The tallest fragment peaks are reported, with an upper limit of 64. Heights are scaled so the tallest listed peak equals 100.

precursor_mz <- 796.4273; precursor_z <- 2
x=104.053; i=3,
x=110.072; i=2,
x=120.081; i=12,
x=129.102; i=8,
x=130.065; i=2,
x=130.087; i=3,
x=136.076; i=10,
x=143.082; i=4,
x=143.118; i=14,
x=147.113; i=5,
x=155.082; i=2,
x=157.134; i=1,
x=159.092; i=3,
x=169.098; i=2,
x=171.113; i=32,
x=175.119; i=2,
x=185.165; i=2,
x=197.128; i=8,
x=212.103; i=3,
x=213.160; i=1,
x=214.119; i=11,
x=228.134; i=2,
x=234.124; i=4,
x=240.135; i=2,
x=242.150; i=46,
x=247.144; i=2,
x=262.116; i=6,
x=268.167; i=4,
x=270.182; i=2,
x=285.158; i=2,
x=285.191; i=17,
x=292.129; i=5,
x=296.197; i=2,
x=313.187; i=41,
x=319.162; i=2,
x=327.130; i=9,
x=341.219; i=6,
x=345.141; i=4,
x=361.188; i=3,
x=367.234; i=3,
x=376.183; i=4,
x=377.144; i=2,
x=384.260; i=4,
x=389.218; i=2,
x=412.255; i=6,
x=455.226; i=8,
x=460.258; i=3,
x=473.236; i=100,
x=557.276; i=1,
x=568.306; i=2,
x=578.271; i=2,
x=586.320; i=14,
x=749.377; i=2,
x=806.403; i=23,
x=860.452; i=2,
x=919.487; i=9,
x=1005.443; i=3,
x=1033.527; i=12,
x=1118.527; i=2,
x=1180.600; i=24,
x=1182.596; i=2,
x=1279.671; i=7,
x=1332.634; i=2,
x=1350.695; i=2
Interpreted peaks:
120.08 → imm. F
129.10 → y1-H2O
130.09 → y1-NH3
136.08 → imm. Y
143.08 → AA internal
143.12 → a2
147.11 → y1
155.08 → PG internal
171.11 → b2
212.10 → PGG internal
214.12 → AAA internal
228.13 → NL internal
242.15 → b3
247.14 → VF internal
268.17 → LPG internal
285.16 → NLG internal
285.19 → a4
313.19 → b4
319.16 → y3
327.13 → PGGD internal
361.19 → VFN internal
376.18 → y4
384.26 → a5
389.22 → AAVF internal
412.26 → b5
455.23 → y5-H2O
473.24 → y5
568.31 → y6-H2O
586.32 → y6
749.38 → y7
806.40 → y8
919.49 → y9
1033.53 → y10
1180.60 → y11
1279.67 → y12
1350.70 → y13
Shortlist:
* VAAAVFNLGYLPGGDK (high)
Chemical formula: C74H114N18O21; Calculated mass: 1590.8406 Da; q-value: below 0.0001; Measured neutral mass: 1590.840 Da

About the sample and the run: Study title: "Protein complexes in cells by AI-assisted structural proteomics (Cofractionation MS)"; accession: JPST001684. The sample was sourced from Bacillus subtilis subsp. subtilis str. 168. The sample: strain: 168. Proteins were proteolysed with trypsin. Instrument: Q Exactive.